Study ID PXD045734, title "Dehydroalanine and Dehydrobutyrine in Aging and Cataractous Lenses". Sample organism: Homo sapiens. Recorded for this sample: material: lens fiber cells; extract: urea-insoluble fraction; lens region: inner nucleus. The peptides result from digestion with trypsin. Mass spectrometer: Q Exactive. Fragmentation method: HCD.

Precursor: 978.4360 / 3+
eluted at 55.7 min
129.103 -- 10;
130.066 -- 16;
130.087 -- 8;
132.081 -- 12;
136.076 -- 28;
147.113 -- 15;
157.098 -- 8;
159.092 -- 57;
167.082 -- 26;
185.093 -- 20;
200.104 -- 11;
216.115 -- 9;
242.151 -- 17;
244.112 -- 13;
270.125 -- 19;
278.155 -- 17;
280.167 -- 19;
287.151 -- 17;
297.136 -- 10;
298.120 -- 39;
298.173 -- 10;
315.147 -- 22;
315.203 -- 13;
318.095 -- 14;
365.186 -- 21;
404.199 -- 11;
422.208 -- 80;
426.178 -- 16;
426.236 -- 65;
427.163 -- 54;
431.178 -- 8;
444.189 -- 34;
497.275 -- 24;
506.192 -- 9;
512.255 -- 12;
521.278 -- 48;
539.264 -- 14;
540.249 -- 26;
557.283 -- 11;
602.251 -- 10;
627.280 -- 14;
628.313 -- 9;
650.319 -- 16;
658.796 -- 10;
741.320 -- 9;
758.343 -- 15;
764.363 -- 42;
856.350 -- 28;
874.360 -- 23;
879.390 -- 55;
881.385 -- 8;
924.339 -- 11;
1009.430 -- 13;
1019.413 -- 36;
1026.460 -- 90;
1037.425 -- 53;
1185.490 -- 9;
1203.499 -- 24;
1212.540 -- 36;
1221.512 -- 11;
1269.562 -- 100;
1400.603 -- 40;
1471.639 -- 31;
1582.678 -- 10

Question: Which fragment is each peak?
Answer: 129.103 y1-H2O, 130.087 y1-NH3, 136.076 imm(Y), 147.113 y1, 157.098 internal VG, 159.092 imm(W), 167.082 internal PS-H2O, 185.093 internal PS, 200.104 internal QA, 242.151 internal LQ, 278.155 y2, 287.151 a2, 297.136 b2-H2O, 298.120 b2-NH3, 315.147 b2, 318.095 internal SDD, 365.186 y3, 404.199 y4-H2O, 422.208 y4, 426.178 b3-H2O, 426.236 internal PSLQ, 427.163 b3-NH3, 431.178 internal ISDD, 444.189 b3, 497.275 internal PSLQA, 506.192 internal FN(+0.98)NE, 521.278 y5, 539.264 b4-H2O, 540.249 b4-NH3, 627.280 b5-NH3, 628.313 internal PSLQAM, 650.319 y6, 741.320 b6-H2O, 764.363 y7, 856.350 b7-H2O, 874.360 b7, 879.390 y8, 1009.430 y9-NH3, 1019.413 b8-H2O, 1026.460 y9, 1037.425 b8, 1203.499 b10-H2O, 1212.540 y10, 1221.512 b10, 1269.562 y11, 1400.603 y12, 1471.639 y13, 1582.678 y14-NH3

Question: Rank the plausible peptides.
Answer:
* QWEISDDYPSLQAMGWFN(+0.98)NEVGSMK (prob. 95%)
* QWEISDDYPSLQAMGWFNN(+0.98)EVGSMK (prob. 5%)
Positional isomers that this scan does not fully resolve.

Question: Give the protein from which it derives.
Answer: Beta-crystallin A3 (CRYBA1, P05813), residues 138 to 162.